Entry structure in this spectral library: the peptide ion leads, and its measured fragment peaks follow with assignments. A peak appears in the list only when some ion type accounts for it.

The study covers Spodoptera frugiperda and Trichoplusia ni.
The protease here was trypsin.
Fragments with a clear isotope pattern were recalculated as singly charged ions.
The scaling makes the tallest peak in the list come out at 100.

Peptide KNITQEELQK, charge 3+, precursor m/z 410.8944
129.102 | 100% y_1-18
130.087 | 37% y_1-17
147.113 | 74% y_1
226.120 | 24% b_2-17
243.146 | 36% b_2
257.162 | 29% y_2-18
258.143 | 66% y_2-17
275.171 | 41% y_2
338.221 | 23% b_3-18
356.229 | 69% b_3
388.256 | 49% y_3
439.268 | 57% b_4-18
499.287 | 26% y_4-18
517.294 | 35% y_4
646.347 | 36% y_5
757.377 | 22% y_6-17
Assignment confidence: confident

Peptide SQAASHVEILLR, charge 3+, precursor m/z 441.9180
158.092 | 4% y_1-17
175.119 | 26% y_1
197.104 | 6% int SH-28
199.071 | 6% b_2-17
216.098 | 31% b_2
225.098 | 17% int SH
287.136 | 5% b_3
288.203 | 7% y_2
367.173 | 8% int AASH
401.287 | 10% y_3
483.791 | 19% y_8(2+)
514.375 | 25% y_4
519.313 | 9% y_9(2+)
554.829 | 27% y_10(2+)
610.345 | 26% y_11-17(2+)
643.414 | 94% y_5
742.485 | 100% y_6
879.540 | 61% y_7
Assignment confidence: confident

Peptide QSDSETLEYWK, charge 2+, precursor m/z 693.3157
129.103 | 36% y_1-18
130.087 | 28% y_1-17
147.113 | 58% y_1
159.092 | 42% imm. W
199.072 | 40% b_2-17
333.192 | 96% y_2
401.132 | 24% b_4-17
496.257 | 67% y_3
625.301 | 61% y_4
738.379 | 47% y_5
839.434 | 100% y_6
872.367 | 68% b_8-18
968.468 | 32% y_7
1035.432 | 51% b_9-18
1055.514 | 42% y_8
1170.537 | 37% y_9
1257.564 | 41% y_10
Assignment confidence: confident

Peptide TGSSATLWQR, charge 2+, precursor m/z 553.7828
131.081 | 18% a_2
159.077 | 47% b_2
159.091 | 6% imm. W
175.119 | 26% y_1
228.098 | 19% b_3-18
246.109 | 8% b_3
303.177 | 7% y_2
315.133 | 7% b_4-18
378.712 | 5% y_6-18(2+)
386.168 | 6% b_5-18
422.232 | 7% y_7-18(2+)
489.255 | 59% y_3
545.266 | 9% parent-17(2+)
602.342 | 46% y_4
703.389 | 100% y_5
774.426 | 64% y_6
861.459 | 85% y_7
948.492 | 67% y_8
1005.514 | 24% y_9
Assignment confidence: confident

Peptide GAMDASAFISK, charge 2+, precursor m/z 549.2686
234.145 | 17% y_2
347.229 | 9% y_3
494.296 | 17% y_4
565.335 | 15% y_5
652.368 | 37% y_6
723.407 | 42% y_7
838.431 | 100% y_8
969.468 | 20% y_9
Assignment confidence: confident